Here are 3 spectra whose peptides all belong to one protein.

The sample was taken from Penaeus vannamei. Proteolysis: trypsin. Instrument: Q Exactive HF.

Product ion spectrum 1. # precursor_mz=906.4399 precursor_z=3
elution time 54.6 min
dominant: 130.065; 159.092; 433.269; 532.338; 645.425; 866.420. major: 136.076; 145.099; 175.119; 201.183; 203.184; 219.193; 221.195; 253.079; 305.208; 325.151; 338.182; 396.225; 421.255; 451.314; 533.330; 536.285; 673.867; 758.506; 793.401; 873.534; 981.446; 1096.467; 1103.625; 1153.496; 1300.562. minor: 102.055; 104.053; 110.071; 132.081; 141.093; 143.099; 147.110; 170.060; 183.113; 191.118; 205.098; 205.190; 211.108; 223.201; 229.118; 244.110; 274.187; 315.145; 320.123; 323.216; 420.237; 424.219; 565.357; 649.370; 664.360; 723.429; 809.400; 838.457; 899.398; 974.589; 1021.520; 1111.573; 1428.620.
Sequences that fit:
#1 [iTRAQ8plex]-QVIIN[Deamidated]TEWGAFGDN[Deamidated]GC[Carbamidomethyl]LDFVR	99%
What each peak is:
imm E: 102.055
imm W: 159.092
y1: 175.119
internal FG: 205.098
internal IN[Deamidated]: 229.118
internal WG: 244.110
y2: 274.187
internal WGA: 315.145
internal FGD: 320.123
y3: 421.255
b1: 433.269
b2: 532.338
y4: 536.285
b3: 645.425
y5: 649.370
b4: 758.506
y6: 809.400
y7: 866.420
b5: 873.534
b6: 974.589
y8: 981.446
y9: 1096.467
b7: 1103.625
y10: 1153.496
y11: 1300.562
y13: 1428.620

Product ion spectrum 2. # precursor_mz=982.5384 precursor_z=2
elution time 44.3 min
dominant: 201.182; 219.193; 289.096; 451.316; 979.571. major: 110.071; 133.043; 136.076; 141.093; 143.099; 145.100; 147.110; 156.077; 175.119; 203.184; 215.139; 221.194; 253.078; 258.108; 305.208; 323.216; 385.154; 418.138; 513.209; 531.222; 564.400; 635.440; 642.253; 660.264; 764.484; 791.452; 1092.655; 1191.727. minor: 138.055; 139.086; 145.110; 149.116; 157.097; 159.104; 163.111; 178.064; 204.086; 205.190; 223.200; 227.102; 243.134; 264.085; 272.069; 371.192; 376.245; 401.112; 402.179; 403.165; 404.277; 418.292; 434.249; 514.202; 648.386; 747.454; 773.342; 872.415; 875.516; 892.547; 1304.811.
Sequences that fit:
#1 EIC[Carbamidomethyl]QELVLSQEALK[iTRAQ8plex]	99%
What each peak is:
imm C(cam): 133.043
a2: 215.139
b2: 243.134
internal QEL: 371.192
b3-H2O: 385.154
internal IC[Carbamidomethyl]Q: 402.179
b3: 403.165
internal C[Carbamidomethyl]QE: 418.138
y1: 451.316
b4-H2O: 513.209
b4-NH3: 514.202
b4: 531.222
y2: 564.400
y3: 635.440
b5-H2O: 642.253
b5: 660.264
y4-NH3: 747.454
y4: 764.484
b6: 773.342
b7: 872.415
y5-NH3: 875.516
y5: 892.547
y6: 979.571
y7: 1092.655
y8: 1191.727
y9: 1304.811

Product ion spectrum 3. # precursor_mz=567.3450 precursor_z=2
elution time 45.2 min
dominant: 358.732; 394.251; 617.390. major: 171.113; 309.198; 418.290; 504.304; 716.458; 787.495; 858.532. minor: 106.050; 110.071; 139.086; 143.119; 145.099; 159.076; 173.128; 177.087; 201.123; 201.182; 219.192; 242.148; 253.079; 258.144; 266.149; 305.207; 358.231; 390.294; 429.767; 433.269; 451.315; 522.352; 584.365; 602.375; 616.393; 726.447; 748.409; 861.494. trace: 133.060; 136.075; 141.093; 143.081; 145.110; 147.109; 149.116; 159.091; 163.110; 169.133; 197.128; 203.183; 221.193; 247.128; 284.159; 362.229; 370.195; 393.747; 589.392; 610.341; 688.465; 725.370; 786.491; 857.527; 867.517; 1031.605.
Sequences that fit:
#1 [iTRAQ8plex]-GAALVAAVAS	99%
What each peak is:
y1: 106.050
y2-H2O: 159.076
y2: 177.087
internal VAA: 242.148
y3-H2O: 258.144
b1: 362.229
b2: 433.269
b3: 504.304
a4: 589.392
b4: 617.390
a5: 688.465
b5: 716.458
b6: 787.495
b7: 858.532

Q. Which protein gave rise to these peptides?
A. Phosphotransferase (C7M84_004517, A0A423TKA2).

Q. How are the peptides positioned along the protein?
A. EICQELVLSQEALK (8-21), QVIINTEWGAFGDNGCLDFVR (237-257), GAALVAAVAS (432-441).

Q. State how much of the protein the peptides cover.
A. Coverage = 45/447 residues = 10%.